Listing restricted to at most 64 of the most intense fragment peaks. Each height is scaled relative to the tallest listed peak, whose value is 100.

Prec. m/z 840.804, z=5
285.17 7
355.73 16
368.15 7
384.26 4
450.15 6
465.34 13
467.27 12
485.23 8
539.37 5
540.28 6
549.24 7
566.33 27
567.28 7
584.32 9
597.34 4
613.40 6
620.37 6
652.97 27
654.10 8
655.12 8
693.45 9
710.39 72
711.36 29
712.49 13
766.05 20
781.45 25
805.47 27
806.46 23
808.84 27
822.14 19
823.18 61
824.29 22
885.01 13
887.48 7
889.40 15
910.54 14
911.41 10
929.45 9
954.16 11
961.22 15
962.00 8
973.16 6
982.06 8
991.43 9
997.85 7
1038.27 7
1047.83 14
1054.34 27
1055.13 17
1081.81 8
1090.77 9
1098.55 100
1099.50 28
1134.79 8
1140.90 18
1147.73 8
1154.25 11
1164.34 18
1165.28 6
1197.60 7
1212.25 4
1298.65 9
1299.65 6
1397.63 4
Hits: {"N[Deamidated]PFNKPNIETGENHN[Deamidated]GQSISNENDVKPISIEAPQFYR": "15%", "NPFN[Deamidated]KPNIETGENHN[Deamidated]GQSISNENDVKPISIEAPQFYR": "10%", "NPFNKPN[Deamidated]IETGENHN[Deamidated]GQSISNENDVKPISIEAPQFYR": "10%", "N[Deamidated]PFNKPNIETGENHNGQSISNEN[Deamidated]DVKPISIEAPQFYR": "5%", "another sequence or form": "60%"}
The site of the modification is ambiguous.
Observed mass: 4198.984 Da
What each peak is, taking the likeliest candidate: 355.73 is y5++ | 467.27 is y3-H2O | 485.23 is y3 | 584.32 is b5-H2O | 613.40 is y4 | 693.45 is y5-NH3 | 710.39 is y5 | 711.36 is y5 13C | 766.05 is b21+++ | 781.45 is y6 | 808.84 is b22+++ | 910.54 is y7 | 911.41 is y7 13C | 982.06 is b18-H2O++ | 991.43 is b18++ | 1047.83 is b19++ | 1054.34 is y18++ | 1140.90 is b31+++ | 1154.25 is y20++ | 1164.34 is b32+++

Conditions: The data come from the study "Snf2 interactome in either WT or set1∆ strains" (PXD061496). Origin (species): Saccharomyces cerevisiae. Experimental condition: material: Snf2-GFP affinity purification; extract: GFP nanobody pull-down, in-gel trypsin digest. enzyme=trypsin. Instrument for these spectra: Orbitrap Fusion. Fragment tolerance: 0.5 m/z.